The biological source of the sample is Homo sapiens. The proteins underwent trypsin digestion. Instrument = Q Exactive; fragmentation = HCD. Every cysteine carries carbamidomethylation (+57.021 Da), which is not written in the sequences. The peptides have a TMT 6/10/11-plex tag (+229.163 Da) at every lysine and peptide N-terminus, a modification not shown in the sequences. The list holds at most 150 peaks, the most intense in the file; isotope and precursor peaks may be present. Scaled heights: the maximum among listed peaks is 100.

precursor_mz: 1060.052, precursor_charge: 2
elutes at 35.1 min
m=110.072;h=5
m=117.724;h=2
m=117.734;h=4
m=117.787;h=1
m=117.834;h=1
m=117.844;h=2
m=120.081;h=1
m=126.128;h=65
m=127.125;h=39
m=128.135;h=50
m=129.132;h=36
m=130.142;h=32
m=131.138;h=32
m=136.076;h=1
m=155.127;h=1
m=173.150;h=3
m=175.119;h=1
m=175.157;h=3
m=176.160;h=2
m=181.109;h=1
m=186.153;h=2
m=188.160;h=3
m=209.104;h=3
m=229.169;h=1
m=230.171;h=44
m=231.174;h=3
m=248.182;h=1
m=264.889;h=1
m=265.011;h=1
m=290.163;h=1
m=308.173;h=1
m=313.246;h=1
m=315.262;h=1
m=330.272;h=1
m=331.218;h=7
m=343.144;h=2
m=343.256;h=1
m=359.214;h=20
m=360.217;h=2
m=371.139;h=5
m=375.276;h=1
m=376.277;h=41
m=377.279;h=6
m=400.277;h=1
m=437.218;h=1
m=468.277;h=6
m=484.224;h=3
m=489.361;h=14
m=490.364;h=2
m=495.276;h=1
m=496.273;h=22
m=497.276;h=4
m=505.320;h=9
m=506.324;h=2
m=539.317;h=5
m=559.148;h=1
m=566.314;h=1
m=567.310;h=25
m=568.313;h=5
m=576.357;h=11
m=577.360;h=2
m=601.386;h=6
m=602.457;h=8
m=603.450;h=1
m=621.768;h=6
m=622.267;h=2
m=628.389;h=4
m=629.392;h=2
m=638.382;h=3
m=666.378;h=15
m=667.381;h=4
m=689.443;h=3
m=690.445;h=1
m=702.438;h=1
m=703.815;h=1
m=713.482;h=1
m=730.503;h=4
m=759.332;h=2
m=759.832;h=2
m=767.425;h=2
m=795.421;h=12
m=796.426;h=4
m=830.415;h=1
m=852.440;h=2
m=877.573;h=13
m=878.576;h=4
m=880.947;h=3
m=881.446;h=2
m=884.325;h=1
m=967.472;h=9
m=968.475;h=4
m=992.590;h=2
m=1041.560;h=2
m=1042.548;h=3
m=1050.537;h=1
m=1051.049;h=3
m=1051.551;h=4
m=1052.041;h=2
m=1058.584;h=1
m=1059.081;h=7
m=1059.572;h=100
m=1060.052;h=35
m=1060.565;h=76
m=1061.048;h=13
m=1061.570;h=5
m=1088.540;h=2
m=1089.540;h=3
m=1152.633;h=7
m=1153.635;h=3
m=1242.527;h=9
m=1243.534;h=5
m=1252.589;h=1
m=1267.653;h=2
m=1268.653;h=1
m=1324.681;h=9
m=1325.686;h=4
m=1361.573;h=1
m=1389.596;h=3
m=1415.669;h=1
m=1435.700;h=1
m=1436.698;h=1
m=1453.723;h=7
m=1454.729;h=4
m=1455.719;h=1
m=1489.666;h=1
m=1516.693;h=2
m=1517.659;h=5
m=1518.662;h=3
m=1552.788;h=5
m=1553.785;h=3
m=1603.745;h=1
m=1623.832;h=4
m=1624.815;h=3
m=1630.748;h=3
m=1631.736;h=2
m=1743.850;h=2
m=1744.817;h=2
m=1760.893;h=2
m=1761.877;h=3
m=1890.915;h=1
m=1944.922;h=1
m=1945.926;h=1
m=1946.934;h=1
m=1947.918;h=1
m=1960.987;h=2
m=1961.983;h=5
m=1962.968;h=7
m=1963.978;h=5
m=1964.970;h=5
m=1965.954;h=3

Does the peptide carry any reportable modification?
No reportable modification.

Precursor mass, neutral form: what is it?
Evaluating 2 × (m/z − 1.00728) gives 2118.089 Da.

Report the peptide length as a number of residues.
The peptide has 14 residues.

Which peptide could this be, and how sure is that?
EHAVEGDCDFQLLK, firm, 99%

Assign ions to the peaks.
376.277 -> y1, 489.361 -> y2, 730.503 -> y4, 877.573 -> y5, 1152.633 -> y7, 1267.653 -> y8, 1324.681 -> y9, 1453.723 -> y10, 1552.788 -> y11, 1623.832 -> y12, 1760.893 -> y13, 880.947 -> y13++, 359.214 -> b1, 496.273 -> b2, 567.310 -> b3, 666.378 -> b4, 795.421 -> b5, 852.440 -> b6, 967.472 -> b7, 1242.527 -> b9, 621.768 -> b9++, 1389.596 -> b10, 1517.659 -> b11, 759.332 -> b11++, 1630.748 -> b12, 713.482 -> y4-NH3, 1435.700 -> y10-H2O, 331.218 -> a1, 468.277 -> a2, 539.317 -> a3, 638.382 -> a4, 767.425 -> a5, 1489.666 -> a11, 1051.049 -> precursor-H2O++, 1060.052 -> precursor++, 181.109 -> internal HA-CO, 209.104 -> internal HA, 308.173 -> internal HAV, 437.218 -> internal HAVE, 110.072 -> immonium H, 120.081 -> immonium F, 230.171 -> cleaved tag, 126.128 -> reporter, 127.125 -> reporter, 128.135 -> reporter, 129.132 -> reporter, 130.142 -> reporter, 131.138 -> reporter, 231.174 -> cleaved tag iso1, 360.217 -> b1 iso1, 377.279 -> y1 iso1, 490.364 -> y2 iso1, 497.276 -> b2 iso1, 568.313 -> b3 iso1, 622.267 -> b9++ iso1, 667.381 -> b4 iso1, 759.832 -> b11++ iso1, 796.426 -> b5 iso1, 878.576 -> y5 iso1, 881.446 -> y13++ iso1, 968.475 -> b7 iso1, 1051.551 -> precursor-H2O++ iso1, 1153.635 -> y7 iso1, 1243.534 -> b9 iso1, 1268.653 -> y8 iso1, 1325.686 -> y9 iso1, 1436.698 -> y10-H2O iso1, 1454.729 -> y10 iso1, 1518.662 -> b11 iso1, 1553.785 -> y11 iso1

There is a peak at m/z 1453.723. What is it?
The ion at m/z 1453.723 is y10, corresponding to the last 10 residues (EGDCDFQLLK), charge 1+.

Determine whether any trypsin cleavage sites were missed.
There are none.

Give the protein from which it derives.
Alpha-2-HS-glycoprotein (AHSG, P02765), residues 107 to 120.